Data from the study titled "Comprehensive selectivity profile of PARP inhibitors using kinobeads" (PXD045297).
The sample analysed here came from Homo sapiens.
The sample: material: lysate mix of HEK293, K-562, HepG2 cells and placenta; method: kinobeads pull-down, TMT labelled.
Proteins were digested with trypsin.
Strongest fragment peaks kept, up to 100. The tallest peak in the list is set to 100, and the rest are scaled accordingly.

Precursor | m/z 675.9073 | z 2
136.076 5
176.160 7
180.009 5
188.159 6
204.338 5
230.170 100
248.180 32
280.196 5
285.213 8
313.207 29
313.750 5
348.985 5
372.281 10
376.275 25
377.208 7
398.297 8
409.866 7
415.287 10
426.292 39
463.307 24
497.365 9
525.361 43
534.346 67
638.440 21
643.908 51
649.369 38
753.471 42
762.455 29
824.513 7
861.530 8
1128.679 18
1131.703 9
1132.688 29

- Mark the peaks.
  whole tag 230.17
y3 534.35
parent-CH4SO^2+ 643.91
b3-CH4SO 525.36
b5-CH4SO 753.47
b2-CH4SO 426.29
y4 649.37
y5 762.46
y1 376.28
y2 463.31
b4-CH4SO 638.44
y6 861.53
b1 377.21

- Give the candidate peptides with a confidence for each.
  [+229.1629]-M[+15.9949]LVIDASK[+229.1629] [99%]

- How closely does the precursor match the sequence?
  The m/z should be 675.9070 in theory, so the error is +0.5 ppm.